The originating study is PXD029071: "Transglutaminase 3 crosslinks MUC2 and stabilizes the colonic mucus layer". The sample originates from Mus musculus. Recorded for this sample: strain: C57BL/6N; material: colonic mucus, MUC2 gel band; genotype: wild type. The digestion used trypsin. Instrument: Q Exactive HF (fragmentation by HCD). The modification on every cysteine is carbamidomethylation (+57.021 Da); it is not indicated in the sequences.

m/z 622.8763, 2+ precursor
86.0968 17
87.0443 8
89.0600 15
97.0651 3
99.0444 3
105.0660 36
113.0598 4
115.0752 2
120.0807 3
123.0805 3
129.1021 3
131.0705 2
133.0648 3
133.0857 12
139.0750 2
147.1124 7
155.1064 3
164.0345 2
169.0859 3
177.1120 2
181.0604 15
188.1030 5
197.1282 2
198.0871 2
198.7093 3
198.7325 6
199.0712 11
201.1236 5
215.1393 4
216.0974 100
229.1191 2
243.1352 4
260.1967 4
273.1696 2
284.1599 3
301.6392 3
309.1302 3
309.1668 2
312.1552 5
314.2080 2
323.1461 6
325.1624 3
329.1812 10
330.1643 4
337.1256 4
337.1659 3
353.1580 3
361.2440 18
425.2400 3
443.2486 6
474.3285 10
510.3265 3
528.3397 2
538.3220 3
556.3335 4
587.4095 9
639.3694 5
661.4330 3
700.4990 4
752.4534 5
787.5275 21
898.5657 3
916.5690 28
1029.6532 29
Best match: SQIESILITIK
Probability correct: 99%
Mods: none
Calculated monoisotopic mass: 1243.7388 Da
Share of listed intensity explained: 62%
Taxon: Mus musculus
Neutral mass: 1243.738 Da
Order not shown by the fragments: S1-Q2
Interpreted peaks:
m/z 216.10: b2+
m/z 1029.65: y9+
m/z 916.57: y8+
m/z 787.53: y7+
m/z 361.24: y3+
m/z 86.10: immonium L/I
m/z 199.07: b2-NH3+
m/z 329.18: b3+
m/z 474.33: y4+
m/z 587.41: y5+
m/z 147.11: y1+
m/z 443.25: internal IESI
m/z 201.12: internal SI
m/z 312.16: b3-NH3+
m/z 188.10: a2+
m/z 243.14: internal IE
m/z 700.50: y6+
m/z 330.16: internal IES
m/z 215.14: internal IT
m/z 260.20: y2+
m/z 129.10: y1-H2O+
m/z 898.57: y8-H2O+
m/z 314.21: internal SIL
m/z 197.13: internal IT-H2O
m/z 198.09: b2-H2O+